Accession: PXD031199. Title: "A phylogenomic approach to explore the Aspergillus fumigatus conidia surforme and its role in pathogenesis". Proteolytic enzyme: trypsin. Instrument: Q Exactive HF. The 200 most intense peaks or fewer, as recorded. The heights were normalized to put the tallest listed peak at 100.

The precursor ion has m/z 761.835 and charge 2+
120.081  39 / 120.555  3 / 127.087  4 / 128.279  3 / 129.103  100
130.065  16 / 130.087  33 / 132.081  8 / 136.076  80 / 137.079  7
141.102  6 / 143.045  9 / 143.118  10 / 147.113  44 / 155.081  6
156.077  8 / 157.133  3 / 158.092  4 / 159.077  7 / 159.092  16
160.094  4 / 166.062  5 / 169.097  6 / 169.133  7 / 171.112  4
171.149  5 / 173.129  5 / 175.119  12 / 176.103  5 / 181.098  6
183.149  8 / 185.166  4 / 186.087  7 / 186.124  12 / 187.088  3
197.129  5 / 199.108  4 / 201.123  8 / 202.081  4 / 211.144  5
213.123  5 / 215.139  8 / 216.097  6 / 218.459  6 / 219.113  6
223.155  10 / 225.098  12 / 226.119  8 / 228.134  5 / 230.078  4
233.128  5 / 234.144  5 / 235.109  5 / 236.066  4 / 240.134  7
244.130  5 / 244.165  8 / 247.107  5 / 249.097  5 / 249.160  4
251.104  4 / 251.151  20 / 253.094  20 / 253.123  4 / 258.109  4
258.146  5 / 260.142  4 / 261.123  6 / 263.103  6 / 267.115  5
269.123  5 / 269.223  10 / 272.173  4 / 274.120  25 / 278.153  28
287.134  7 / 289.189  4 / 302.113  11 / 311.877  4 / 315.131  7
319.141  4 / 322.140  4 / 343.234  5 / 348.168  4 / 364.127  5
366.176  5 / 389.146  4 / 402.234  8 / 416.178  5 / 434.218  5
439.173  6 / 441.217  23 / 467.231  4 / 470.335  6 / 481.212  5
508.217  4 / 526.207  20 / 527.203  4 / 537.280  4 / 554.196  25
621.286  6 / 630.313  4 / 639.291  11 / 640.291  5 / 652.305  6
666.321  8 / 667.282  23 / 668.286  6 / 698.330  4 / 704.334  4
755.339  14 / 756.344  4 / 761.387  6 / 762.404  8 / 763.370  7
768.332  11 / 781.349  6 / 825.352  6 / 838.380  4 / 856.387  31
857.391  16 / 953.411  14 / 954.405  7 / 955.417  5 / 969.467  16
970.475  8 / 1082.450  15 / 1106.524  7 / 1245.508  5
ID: DWDHLTGQEYMK (confidence 99%)
Modified residues: none | Elemental formula: C67H95N17O22S | Calculated mass: 1521.6558 Da | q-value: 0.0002 | Protein match: Laccase abr2 (abr2, E9RBR0) | Position in protein: 173-184 | Observed mass: 1521.655 Da | Residues whose order the peaks leave open: D1-W2
Labelled peaks:
mz,ion
147.113,y1
278.153,y2
441.217,y3
755.339,y6
856.387,y7
969.467,y8
1106.524,y9
302.113,b2
554.196,b4
667.282,b5
768.332,b6
825.352,b7
953.411,b8
1082.450,b9
1245.508,b10
129.103,y1-H2O
130.087,y1-NH3
260.142,y2-H2O
261.123,y2-NH3
838.380,y7-H2O
274.120,a2
389.146,a3
526.207,a4
639.291,a5
158.092,GQ-CO internal
159.077,TG internal
186.087,GQ internal
197.129,LT-H2O internal
215.139,LT internal
223.155,HL-CO internal
225.098,DH-CO internal
251.151,HL internal
253.094,DH internal
258.109,QE internal
269.123,TGQ-H2O internal
287.134,TGQ internal
315.131,GQE internal
366.176,DHL internal
416.178,TGQE internal
439.173,WDH internal
136.076,imm. Y
159.092,imm. W
137.079,imm. Y 13C
160.094,imm. W 13C
640.291,a5 13C
668.286,b5 13C
756.344,y6 13C
857.391,y7 13C
970.475,y8 13C